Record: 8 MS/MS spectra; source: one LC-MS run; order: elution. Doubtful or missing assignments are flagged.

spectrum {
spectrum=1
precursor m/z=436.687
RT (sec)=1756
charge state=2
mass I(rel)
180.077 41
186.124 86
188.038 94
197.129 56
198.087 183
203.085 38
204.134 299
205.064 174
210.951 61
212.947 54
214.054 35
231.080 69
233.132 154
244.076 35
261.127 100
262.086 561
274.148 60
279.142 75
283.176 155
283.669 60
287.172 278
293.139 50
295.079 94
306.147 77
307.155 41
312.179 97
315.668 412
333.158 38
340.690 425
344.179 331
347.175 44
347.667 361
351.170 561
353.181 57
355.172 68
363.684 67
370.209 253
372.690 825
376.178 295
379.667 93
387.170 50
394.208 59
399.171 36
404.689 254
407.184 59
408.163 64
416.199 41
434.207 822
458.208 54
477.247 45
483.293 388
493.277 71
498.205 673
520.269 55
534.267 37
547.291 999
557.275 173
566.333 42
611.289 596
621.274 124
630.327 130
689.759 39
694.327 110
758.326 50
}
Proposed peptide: GGM[Oxidation]IMM[Dioxidation]GK
Probability correct: 50%
Competing matches: GGM[Oxidation]IM[Dioxidation]MGK (35%)
Peak identities, assuming the first:
186.12	y2-H2O
198.09	b3-CH4SO
204.13	y2
244.08	b3-H2O
262.09	b3
306.15	y5^2+
347.67	y6-CH4SO^2+
379.67	y6^2+
404.69	p-CH4SO^2+
408.16	int(IMM[Dioxidation])
498.21	y4
611.29	y5
694.33	y6-CH4SO
758.33	y6

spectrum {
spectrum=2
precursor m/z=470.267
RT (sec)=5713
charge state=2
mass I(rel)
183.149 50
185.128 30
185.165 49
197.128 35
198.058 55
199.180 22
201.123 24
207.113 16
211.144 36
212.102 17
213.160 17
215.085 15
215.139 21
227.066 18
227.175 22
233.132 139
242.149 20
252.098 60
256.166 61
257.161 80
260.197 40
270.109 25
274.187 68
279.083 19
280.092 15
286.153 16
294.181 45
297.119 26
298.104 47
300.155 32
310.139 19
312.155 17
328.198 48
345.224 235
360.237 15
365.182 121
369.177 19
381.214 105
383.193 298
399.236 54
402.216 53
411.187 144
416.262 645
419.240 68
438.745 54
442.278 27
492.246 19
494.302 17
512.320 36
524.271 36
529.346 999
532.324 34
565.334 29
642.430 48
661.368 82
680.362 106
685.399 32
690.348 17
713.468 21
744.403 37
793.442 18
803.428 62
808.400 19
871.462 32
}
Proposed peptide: [Glu->pyro-Glu]-EDAILAAVR
Probability correct: 75%
Competing matches: something else (25%)
Peak identities:
185.13	int(AI)
199.18	int(IL-CO)
227.07	b2
227.18	int(IL)
242.15	int(AAV)
256.17	int(LAA)
257.16	y2-NH3
270.11	a3
274.19	y2
280.09	b3-H2O
298.10	b3
300.16	int(DAI)
328.20	y3-NH3
345.22	y3
383.19	a4
399.24	y4-NH3
411.19	b4
416.26	y4
512.32	y5-NH3
524.27	b5
529.35	y5
642.43	y6
713.47	y7

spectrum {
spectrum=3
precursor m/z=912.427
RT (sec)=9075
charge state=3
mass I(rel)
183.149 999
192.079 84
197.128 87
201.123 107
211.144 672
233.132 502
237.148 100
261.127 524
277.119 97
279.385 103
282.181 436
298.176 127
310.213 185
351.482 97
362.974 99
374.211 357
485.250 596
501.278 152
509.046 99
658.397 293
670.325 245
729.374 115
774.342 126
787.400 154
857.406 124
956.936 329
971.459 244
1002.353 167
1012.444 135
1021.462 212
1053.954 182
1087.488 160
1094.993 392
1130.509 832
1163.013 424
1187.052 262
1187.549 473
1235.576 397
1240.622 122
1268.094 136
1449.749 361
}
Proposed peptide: SLPLAFESEELDRM[Oxidation]ENSGLDFYR isolated at M+1
Probability correct: 50%
Competing matches: SLPLAFESEELDRM[Oxidation]EN[Deamidated]SGLDFYR (5%); something else (45%)
Peak identities, assuming the first:
201.12	b2
298.18	b3
485.25	y3
971.46	y8

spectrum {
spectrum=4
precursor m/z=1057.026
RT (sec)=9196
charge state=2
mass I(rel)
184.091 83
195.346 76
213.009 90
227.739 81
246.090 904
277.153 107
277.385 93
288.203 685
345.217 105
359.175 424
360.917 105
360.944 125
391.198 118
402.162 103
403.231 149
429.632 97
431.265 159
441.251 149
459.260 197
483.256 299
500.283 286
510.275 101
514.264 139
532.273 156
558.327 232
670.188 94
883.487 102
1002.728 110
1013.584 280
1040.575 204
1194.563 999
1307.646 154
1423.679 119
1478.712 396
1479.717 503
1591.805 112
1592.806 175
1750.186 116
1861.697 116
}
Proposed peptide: MNIYIGNLPYSVTDEDLR
Probability correct: 90%
Competing matches: n/a
Peak identities:
246.09	b2
277.15	int(IY)
288.20	y2
359.18	b3
391.20	int(NIY)
403.23	y3
514.26	y4-H2O
532.27	y4
1194.56	y10
1307.65	y11
1478.71	y13
1479.72	y13 M+1
1591.81	y14
1592.81	y14 M+1

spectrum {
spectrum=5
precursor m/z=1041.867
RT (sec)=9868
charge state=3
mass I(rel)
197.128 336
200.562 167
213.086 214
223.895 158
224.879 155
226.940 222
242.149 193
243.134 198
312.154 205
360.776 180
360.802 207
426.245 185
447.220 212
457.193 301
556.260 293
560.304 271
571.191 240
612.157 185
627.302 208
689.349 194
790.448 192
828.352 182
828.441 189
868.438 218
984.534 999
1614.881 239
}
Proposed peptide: IQPETEVAMSPDVSGEIIELPVVEGQEVK isolated at M+1
Probability correct: 60%
Competing matches: something else (40%)
Peak identities:
242.15	b2
312.15	int(PDV)
457.19	int(PETE)
556.26	int(PETEV)
560.30	y5
627.30	int(PETEVA)
689.35	y6
868.44	b8
984.53	y9

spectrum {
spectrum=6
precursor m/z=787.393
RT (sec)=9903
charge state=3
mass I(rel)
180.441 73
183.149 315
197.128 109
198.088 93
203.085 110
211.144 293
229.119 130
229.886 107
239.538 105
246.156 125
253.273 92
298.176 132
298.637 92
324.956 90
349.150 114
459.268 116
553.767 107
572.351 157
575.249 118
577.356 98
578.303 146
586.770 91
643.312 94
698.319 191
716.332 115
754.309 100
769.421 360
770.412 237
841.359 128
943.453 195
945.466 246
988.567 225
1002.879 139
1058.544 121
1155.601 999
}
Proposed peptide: PIAADM[Oxidation]TLNYVPLEEDLAAAAR
Probability correct: 90%
Competing matches: n/a
Peak identities:
183.15	a2
197.13	int(VP)
211.14	b2
229.12	int(DL)
246.16	y2
459.27	y5
572.35	y6
578.30	y11^2+
698.32	b7-H2O
716.33	b7
943.45	b9
945.47	y9
1058.54	y10
1155.60	y11

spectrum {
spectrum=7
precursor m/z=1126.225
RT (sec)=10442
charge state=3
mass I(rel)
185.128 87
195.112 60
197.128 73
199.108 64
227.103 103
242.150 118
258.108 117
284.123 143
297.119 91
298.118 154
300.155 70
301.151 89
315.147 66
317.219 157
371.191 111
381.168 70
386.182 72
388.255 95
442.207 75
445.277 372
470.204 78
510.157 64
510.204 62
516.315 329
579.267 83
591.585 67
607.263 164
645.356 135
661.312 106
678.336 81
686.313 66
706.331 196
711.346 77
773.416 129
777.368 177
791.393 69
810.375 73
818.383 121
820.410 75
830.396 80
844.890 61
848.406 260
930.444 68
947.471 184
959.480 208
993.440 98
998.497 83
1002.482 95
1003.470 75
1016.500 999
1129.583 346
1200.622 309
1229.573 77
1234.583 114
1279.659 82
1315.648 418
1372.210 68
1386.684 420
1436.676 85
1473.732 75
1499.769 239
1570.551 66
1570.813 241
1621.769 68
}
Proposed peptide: GLAPEGWHVATDKEWQALADALGGEQEAGAGLK isolated at M+1
Probability correct: 98%
Competing matches: n/a
Peak identities:
185.13	int(LA)
199.11	int(PE-CO)
227.10	int(PE)
242.15	b3
258.11	int(EQ)
284.12	int(PEG)
300.16	int(LAD)
315.15	int(WQ)
317.22	y3
371.19	int(ALAD)
381.17	int(GWH)
386.18	int(WQA)
388.26	y4
445.28	y5
470.20	int(PEGW)
516.32	y6
607.26	int(PEGWH)
645.36	y7
706.33	int(PEGWHV)
711.35	b7
773.42	y8
820.41	a8
830.40	b8-H2O
848.41	b8
930.44	b17-NH3^2+
947.47	b9
959.48	y10
998.50	y11-H2O
1016.50	y11
1129.58	y12
1200.62	y13
1234.58	b12
1315.65	y14
1386.68	y15
1499.77	y16
1570.81	y17

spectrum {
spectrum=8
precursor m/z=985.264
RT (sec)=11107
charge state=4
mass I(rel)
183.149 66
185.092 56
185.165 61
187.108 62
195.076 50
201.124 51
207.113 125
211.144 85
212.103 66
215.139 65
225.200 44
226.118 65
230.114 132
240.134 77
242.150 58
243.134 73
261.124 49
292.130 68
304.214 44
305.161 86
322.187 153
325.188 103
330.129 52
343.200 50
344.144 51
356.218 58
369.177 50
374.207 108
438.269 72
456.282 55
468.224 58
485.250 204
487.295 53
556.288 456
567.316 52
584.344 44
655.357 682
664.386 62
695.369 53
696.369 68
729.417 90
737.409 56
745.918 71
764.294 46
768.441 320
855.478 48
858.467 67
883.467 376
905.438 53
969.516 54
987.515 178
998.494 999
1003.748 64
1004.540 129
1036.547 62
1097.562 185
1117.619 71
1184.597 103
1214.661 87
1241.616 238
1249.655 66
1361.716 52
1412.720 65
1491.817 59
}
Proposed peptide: QTLLQEKYPIYILELEKEETSFGSVDDIVAYFR isolated at M+1
Probability correct: 99%
Competing matches: n/a
Peak identities:
183.15	int(PI-CO)
187.11	int(SV)
211.14	int(PI)
212.10	b2-H2O
215.14	int(TL)
230.11	b2
242.15	int(LQ)
243.13	int(LE)
261.12	int(YP)
292.13	int(SFG)
305.16	y2-NH3
322.19	y2
325.19	b3-H2O
330.13	int(VDD)
343.20	b3
344.14	int(DDI)
356.22	int(ILE)
374.21	int(YPI)
438.27	b4-H2O
456.28	b4
468.22	y3-NH3
485.25	y3
487.30	int(PIYI)
556.29	y4
567.32	b5-NH3
584.34	b5
655.36	y5
695.37	b6-H2O
696.37	b6-H2O M+1
729.42	int(PIYILE)
737.41	b12-NH3^2+
745.92	b12^2+
768.44	y6
858.47	b14-NH3^2+
883.47	y7
987.52	b8-NH3
998.49	y8
1004.54	b8
1097.56	y9
1184.60	y10
1241.62	y11

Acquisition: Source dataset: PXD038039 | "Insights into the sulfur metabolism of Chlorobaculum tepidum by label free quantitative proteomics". Biological source: Chlorobaculum tepidum TLS. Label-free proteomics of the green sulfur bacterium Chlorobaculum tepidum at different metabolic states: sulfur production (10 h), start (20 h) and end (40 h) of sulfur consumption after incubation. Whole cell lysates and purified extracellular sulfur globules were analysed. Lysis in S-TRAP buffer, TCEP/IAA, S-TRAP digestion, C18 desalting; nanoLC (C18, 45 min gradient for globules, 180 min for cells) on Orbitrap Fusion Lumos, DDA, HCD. The sample was digested using trypsin. How were the ions fragmented? By HCD.